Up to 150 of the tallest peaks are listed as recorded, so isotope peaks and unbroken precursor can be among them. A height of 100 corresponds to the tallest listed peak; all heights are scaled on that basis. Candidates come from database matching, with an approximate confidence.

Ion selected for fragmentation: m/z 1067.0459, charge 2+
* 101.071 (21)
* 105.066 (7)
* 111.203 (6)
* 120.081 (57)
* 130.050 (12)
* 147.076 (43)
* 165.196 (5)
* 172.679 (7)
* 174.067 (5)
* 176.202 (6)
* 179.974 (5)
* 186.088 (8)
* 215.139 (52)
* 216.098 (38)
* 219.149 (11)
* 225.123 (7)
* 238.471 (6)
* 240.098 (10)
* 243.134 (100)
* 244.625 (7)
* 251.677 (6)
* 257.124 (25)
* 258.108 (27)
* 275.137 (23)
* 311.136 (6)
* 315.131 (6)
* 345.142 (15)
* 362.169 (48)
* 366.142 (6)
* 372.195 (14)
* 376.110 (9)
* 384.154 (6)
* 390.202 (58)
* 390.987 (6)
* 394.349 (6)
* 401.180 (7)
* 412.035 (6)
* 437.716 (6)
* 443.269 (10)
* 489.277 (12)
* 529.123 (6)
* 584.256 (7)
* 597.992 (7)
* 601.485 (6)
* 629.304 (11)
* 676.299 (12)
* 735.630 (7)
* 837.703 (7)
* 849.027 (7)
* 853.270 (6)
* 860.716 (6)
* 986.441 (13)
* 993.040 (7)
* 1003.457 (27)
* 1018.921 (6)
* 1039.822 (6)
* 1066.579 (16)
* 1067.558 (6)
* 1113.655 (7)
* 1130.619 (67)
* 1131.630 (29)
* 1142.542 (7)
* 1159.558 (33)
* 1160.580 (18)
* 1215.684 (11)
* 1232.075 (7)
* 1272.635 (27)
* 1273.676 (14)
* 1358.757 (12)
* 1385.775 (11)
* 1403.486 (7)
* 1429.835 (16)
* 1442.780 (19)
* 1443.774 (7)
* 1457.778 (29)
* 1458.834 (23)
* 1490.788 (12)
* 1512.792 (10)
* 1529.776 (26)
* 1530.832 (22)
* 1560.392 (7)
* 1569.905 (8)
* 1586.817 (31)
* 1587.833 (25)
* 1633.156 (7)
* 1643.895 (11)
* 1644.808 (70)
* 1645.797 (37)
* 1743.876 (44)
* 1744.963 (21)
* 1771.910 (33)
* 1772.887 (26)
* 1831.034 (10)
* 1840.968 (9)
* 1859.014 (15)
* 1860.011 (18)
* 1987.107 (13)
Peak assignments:
ion	m/z
y1	147.076
y2	275.137
y3	362.169
y6	676.299
y9	1003.457
y10	1159.558
y11	1272.635
y14	1529.776
y15	1644.808
y16	1743.876
b2	243.134
b3	390.202
b4	489.277
b10	1130.619
b13	1457.778
b14	1586.817
b16	1771.910
y1-NH3	130.050
y2-H2O	257.124
y2-NH3	258.108
y3-NH3	345.142
y9-NH3	986.441
y10-NH3	1142.542
b2-H2O	225.123
b3-H2O	372.195
a2	215.139
internal GQ	186.088
internal QS	216.098
internal EGQ	315.131
internal GQSQ	401.180
immonium Q	101.071
immonium F	120.081
b10 isotope	1131.630
b14 isotope	1587.833
Top candidate: ELFVDSGLLRPMVEGQSQQ
Conf.: 90%
Modifications: none | Chemical formula: C92H149N25O31S | Calculated monoisotopic mass: 2132.0572 Da | Error: +9.4 ppm | Matched intensity: 62% | Bond coverage: 12 of 18 | Species: Homo sapiens | Observed mass: 2132.077 Da | Stretches of unproven order: E1-L2, S6-L8, P11-V13, G15-Q16

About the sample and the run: Sample origin: Homo sapiens. Fragmentation technique: HCD.